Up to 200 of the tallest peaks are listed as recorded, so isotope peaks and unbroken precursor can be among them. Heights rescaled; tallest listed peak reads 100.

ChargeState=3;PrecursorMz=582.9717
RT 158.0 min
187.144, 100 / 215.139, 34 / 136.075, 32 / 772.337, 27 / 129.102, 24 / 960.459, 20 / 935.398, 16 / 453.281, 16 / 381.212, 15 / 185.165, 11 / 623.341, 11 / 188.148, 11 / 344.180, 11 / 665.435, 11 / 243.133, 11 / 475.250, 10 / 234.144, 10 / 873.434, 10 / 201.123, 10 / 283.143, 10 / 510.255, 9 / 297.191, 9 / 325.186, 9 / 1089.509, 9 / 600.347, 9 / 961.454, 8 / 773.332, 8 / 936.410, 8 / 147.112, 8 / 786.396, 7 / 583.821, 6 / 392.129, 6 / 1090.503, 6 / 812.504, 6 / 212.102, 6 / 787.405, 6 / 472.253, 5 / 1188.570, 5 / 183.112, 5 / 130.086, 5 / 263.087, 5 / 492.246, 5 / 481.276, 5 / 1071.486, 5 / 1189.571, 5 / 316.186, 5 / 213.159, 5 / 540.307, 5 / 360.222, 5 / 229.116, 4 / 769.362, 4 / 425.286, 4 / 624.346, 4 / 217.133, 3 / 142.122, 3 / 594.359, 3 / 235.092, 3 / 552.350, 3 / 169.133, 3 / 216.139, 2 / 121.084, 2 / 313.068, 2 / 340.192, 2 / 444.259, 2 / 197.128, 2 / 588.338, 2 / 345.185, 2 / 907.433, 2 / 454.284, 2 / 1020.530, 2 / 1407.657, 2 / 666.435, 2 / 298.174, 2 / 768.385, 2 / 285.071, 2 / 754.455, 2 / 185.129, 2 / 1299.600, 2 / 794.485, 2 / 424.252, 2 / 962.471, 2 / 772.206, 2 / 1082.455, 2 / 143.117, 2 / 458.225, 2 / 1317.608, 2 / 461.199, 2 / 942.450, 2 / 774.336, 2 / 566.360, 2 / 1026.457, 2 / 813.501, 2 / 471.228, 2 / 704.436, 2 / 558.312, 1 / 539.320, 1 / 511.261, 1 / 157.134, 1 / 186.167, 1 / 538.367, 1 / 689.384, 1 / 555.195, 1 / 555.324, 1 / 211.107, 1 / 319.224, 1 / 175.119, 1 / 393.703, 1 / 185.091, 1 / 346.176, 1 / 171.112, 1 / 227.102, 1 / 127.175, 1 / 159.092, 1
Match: VLKPGGIFYC(mmts)LEFSK 0.99
Calculated monoisotopic mass: 1745.8885 Da | Error: +2.7 ppm | Intensity explained: 35% | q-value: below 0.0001 | Neutral mass: 1745.893 Da | Order not shown by the fragments: V1-L2, K3-G6
Assignments: 136.075 (Y immonium), 772.337 (y6), 129.102 (y1-H2O), 935.398 (y7), 381.212 (y3), 185.165 (a2), 623.341 (y5), 665.435 (b7), 234.144 (y2), 510.255 (y4), 325.186 (int(PGGI)), 936.410 (y7 isotope), 147.112 (y1), 392.129 (int(C(mmts)LE)), 812.504 (b8), 212.102 (int(PGG)), 472.253 (int(PGGIF)), 130.086 (y1-NH3), 492.246 (y4-H2O), 213.159 (b2), 624.346 (y5 isotope), 552.350 (b6), 666.435 (b7 isotope), 794.485 (b8-H2O), 1082.455 (y8), 813.501 (b8 isotope), 511.261 (y4 isotope), 186.167 (a2 isotope), 555.195 (int(YC(mmts)LE))

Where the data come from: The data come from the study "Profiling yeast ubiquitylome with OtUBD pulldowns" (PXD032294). The origin of the sample is Saccharomyces cerevisiae. The sample: material: whole cell lysate, affinity pulldown eluate; medium: YPD; time: mid-exponential phase. Peptides were generated by digestion with trypsin. Spectra were acquired on Q Exactive.